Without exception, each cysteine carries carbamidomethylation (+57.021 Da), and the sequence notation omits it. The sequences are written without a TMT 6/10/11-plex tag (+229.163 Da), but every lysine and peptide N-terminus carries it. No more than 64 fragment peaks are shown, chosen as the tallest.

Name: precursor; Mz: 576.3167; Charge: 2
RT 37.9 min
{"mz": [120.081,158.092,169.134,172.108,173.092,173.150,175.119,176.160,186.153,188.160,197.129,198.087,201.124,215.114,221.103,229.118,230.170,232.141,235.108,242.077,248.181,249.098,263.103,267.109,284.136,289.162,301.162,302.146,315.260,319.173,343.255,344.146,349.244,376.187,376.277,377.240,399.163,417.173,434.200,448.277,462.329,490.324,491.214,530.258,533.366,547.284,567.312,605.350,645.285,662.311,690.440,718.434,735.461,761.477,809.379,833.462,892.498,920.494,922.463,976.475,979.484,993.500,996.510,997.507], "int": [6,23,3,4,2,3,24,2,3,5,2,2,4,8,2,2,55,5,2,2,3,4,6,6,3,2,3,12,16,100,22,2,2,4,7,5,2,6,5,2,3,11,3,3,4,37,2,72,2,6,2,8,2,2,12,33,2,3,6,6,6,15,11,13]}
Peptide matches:
  LFDIDSGR	99%
PTMs: only the fixed ones; Chemical formula: C48[13C]4H83N12[15N]O16; Theoretical neutral mass: 1150.6185 Da; Error: +0.3 ppm; Intensity explained: 79%; Cleavages seen: 7 of 7; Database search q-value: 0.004; Source protein: Plasma membrane calcium-transporting ATPase 4 (Atp2b4, Q64542); Position in protein: 941-948; Organism: Rattus norvegicus; Measured neutral mass: 1150.619 Da; Stretches of unproven order: none
Fragment annotation:
120.081 → F immonium
158.092 → y_1-17
175.119 → y_1
201.124 → internal DI-28
215.114 → y_2-17
229.118 → internal DI
230.170 → whole tag
232.141 → y_2
235.108 → internal FD-28
263.103 → internal FD
301.162 → y_3-18
302.146 → y_3-17
315.260 → a_1
319.173 → y_3
343.255 → b_1
344.146 → internal DID
376.187 → internal FDI
417.173 → y_4-17
434.200 → y_4
462.329 → a_2
490.324 → b_2
491.214 → internal FDID
530.258 → y_5-17
547.284 → y_5
567.312 → precursor-18(2+)
605.350 → b_3
645.285 → y_6-17
662.311 → y_6
690.440 → a_4
718.434 → b_4
809.379 → y_7
833.462 → b_5
892.498 → a_6
920.494 → b_6

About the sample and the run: Organism(s): Rattus norvegicus. The sample: material: whole brain. Peptides were produced with trypsin as the protease. Setup: Orbitrap Fusion, HCD.